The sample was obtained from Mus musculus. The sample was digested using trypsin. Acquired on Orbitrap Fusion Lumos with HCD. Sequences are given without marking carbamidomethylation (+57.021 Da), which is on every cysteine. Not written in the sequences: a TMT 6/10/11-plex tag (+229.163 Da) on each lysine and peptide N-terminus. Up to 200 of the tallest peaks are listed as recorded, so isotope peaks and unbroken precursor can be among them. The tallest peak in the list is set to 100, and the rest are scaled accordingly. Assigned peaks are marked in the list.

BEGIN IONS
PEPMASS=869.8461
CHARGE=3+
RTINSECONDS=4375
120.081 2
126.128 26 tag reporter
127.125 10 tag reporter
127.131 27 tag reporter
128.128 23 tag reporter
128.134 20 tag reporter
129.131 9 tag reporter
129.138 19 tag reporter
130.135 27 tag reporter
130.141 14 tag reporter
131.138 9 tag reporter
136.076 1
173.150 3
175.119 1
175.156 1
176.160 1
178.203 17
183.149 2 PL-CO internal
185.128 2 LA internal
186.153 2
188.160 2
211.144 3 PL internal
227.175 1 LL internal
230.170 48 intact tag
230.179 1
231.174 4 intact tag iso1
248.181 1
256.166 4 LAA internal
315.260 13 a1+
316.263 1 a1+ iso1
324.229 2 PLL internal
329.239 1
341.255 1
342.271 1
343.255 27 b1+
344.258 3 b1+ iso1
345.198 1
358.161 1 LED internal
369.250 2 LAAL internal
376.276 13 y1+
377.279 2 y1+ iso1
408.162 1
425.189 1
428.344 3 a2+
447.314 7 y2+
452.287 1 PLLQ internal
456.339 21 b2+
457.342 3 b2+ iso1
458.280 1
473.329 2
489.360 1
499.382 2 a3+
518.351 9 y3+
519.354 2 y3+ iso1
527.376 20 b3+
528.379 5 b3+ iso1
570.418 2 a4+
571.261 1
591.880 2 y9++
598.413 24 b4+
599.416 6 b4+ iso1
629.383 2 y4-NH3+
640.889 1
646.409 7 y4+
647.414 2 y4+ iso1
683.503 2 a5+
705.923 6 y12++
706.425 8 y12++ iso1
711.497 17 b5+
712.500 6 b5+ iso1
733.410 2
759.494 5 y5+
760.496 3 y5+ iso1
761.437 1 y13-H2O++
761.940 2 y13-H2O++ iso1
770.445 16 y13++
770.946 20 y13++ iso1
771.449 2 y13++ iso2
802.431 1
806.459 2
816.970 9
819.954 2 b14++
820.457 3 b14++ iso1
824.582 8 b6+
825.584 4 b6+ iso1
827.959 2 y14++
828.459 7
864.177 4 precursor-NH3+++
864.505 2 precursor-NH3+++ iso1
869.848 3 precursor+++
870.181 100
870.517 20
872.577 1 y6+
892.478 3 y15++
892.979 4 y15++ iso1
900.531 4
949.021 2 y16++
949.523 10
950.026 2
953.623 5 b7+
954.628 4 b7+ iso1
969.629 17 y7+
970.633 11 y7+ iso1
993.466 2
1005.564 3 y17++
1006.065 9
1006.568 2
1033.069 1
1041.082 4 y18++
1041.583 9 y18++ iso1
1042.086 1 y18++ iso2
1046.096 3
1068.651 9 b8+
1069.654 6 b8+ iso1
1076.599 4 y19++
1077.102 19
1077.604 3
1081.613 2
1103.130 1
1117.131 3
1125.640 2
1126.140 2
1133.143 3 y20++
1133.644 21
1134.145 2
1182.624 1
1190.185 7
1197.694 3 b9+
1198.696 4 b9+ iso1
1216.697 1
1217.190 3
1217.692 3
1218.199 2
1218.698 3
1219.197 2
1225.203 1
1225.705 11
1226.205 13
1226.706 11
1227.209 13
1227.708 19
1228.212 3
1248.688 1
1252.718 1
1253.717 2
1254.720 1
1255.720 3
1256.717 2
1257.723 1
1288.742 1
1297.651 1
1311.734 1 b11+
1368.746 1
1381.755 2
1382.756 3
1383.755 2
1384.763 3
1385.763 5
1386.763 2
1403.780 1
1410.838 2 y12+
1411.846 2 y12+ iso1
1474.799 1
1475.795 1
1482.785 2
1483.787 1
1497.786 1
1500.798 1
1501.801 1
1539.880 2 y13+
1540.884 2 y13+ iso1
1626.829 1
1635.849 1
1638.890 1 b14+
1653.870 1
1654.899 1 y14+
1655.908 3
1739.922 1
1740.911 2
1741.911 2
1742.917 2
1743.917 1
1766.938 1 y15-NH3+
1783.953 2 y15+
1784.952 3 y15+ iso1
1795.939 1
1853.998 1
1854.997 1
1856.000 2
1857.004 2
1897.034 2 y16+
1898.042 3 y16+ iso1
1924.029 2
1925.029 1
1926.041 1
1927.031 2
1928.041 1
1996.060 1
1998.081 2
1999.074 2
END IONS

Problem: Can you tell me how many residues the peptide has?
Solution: 21 amino acid residues.

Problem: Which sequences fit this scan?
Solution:
1) LLAALLEDEGGNGRPLLQAAK | 99%

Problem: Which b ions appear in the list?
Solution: b1, b2, b3, b4, b5, b6, b7, b8, b9, b11 and b14.

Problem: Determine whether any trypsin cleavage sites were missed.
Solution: No.